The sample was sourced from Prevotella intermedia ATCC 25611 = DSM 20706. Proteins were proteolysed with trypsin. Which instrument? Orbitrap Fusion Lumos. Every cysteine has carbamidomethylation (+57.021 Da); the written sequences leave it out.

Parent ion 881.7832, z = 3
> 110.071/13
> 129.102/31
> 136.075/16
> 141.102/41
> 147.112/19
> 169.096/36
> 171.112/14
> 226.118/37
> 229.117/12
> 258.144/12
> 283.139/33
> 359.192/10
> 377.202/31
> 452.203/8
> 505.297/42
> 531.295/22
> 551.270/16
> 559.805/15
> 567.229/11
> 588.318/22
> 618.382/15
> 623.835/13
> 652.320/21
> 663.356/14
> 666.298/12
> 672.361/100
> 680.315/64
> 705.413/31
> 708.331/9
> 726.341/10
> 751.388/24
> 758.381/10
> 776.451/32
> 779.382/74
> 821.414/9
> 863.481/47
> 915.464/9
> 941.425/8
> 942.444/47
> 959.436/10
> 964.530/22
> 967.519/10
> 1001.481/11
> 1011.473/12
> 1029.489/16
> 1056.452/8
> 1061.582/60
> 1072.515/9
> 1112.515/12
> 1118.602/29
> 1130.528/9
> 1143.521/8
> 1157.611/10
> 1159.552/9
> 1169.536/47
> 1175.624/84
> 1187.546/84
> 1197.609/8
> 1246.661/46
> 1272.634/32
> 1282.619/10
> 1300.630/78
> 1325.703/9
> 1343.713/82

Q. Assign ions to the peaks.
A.
110.071 H immonium
129.102 y1-H2O
136.075 Y immonium
141.102 internal PA-CO
147.112 y1
169.096 internal PA
171.112 internal GL
226.118 internal PAG
229.117 b2
258.144 y2-H2O
283.139 internal PAGG
359.192 y3-H2O
377.202 y3
452.203 internal AGWH
505.297 y4
531.295 y10++
559.805 y11++
588.318 y12++
618.382 y5
623.835 y13++
652.320 a6
663.356 y14-H2O++
672.361 y14++
680.315 b6
705.413 y6
751.388 a7
776.451 y7
779.382 b7
863.481 y8
942.444 b8
964.530 y9
1011.473 b9-H2O
1061.582 y10
1112.515 b10-H2O
1118.602 y11
1130.528 b10
1157.611 y12-H2O
1159.552 a11
1169.536 b11-H2O
1175.624 y12
1187.546 b11
1246.661 y13
1272.634 a12
1282.619 b12-H2O
1300.630 b12
1325.703 y14-H2O
1343.713 y14

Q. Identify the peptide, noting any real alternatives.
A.
* IDAGWHVYSTGLPAGGPTSASIKTEK - 0.99

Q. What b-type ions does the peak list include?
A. b2, b6, b7, b8, b10, b11 and b12.